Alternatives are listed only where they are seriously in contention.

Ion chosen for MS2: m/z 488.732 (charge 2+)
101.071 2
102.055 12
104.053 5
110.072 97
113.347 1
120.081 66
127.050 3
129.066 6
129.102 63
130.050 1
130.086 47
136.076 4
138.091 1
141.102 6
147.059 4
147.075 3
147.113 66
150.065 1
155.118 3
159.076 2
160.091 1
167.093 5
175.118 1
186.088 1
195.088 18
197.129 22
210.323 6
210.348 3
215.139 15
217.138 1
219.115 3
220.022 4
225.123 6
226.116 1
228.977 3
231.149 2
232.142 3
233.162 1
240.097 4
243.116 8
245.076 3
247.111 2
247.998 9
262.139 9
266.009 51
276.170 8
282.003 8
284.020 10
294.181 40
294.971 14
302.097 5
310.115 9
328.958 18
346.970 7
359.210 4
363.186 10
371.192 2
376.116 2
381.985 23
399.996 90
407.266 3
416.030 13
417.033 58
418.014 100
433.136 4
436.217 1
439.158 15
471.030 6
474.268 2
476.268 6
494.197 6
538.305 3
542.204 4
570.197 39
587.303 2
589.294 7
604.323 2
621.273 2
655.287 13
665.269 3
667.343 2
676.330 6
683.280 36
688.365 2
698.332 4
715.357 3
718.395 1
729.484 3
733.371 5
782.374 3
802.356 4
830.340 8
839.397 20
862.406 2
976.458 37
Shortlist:
#1 HGDEMLFK - confident, 99%
Matched intensity: 50%
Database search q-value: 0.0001
Protein: Aminodeoxychorismate synthase component 1 (pabB, P28820)
Species: Bacillus subtilis
Stretches of unproven order: none
Fragment annotation:
- imm(E), 102.055
- imm(M), 104.053
- imm(H), 110.072
- imm(F), 120.081
- y1-H2O, 129.102
- y1-NH3, 130.086
- y1, 147.113
- a2, 167.093
- b2, 195.088
- y2-H2O, 276.170
- y2, 294.181
- int GDE, 302.097
- b3, 310.115
- int DEM, 376.116
- y3, 407.266
- int GDEM, 433.136
- b4, 439.158
- y4, 538.305
- a5, 542.204
- b5, 570.197
- a6, 655.287
- b6-H2O, 665.269
- y5, 667.343
- b6, 683.280
- y6, 782.374
- y7, 839.397
- precursor, 976.458

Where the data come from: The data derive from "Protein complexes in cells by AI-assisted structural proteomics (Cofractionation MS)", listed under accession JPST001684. The sample under study is from Bacillus subtilis subsp. subtilis str. 168. The protease used was trypsin. Analysis was carried out on Q Exactive.